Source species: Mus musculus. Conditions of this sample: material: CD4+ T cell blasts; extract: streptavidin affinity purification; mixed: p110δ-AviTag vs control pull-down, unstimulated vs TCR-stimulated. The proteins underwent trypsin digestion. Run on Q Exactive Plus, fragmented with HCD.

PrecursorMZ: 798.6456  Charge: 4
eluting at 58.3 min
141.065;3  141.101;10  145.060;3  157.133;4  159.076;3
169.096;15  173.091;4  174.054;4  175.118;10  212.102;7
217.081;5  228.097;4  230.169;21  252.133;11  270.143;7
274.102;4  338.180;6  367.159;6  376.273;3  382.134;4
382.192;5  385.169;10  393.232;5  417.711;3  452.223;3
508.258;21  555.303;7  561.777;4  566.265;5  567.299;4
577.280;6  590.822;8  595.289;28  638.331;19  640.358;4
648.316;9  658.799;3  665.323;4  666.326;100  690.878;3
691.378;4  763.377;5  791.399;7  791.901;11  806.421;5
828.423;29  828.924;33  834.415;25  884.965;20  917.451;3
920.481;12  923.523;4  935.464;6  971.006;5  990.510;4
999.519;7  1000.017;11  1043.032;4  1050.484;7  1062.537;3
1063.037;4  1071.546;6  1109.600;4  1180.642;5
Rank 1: (+229.16)-YDSAPATDGSGTALGW(+31.99)TVAWK(+229.16)NNYR
Confidence in the match: high
Modifications: a TMT 6/10/11-plex tag on the N-terminus, dioxidation on W16 and a TMT 6/10/11-plex tag on K21
Formula: C136[13C]8H213N35[15N]2O45
Precursor mass error: -6.0 ppm
Intensity explained: 91%
Source protein: Streptavidin (P22629)
Location: 84-108
Neutral mass: 3190.553 Da
Order taken from the database: G15-W16
Assignments:
175.118 → y(1)
338.180 → y(2)
452.223 → y(3)
566.265 → y(4)
923.523 → y(5)
1109.600 → y(6)
555.303 → y(6)^2
1180.642 → y(7)
590.822 → y(7)^2
640.358 → y(8)^2
690.878 → y(9)^2
828.423 → y(11)^2
884.965 → y(12)^2
920.481 → y(13)^2
971.006 → y(14)^2
999.519 → y(15)^2
1043.032 → y(16)^2
1071.546 → y(17)^2
393.232 → b(1)
508.258 → b(2)
595.289 → b(3)
666.326 → b(4)
763.377 → b(5)
834.415 → b(6)
935.464 → b(7)
1050.484 → b(8)
791.399 → y(10)-17^2
990.510 → y(15)-18^2
1062.537 → y(17)-18^2
1063.037 → y(17)-17^2
577.280 → b(3)-18
648.316 → b(4)-18
917.451 → b(7)-18
567.299 → a(3)
638.331 → a(4)
806.421 → a(6)
141.065 → int. SA-18
141.101 → int. AP-28
145.060 → int. GS
159.076 → int. SA
169.096 → int. AP
173.091 → int. AT
217.081 → int. TD
252.133 → int. PAT-18
270.143 → int. PAT
274.102 → int. DSA
385.169 → int. PATD
230.169 → intact tag
691.378 → y(9)^2 M+1
791.901 → y(10)-17^2 M+1
828.924 → y(11)^2 M+1
1000.017 → y(15)^2 M+1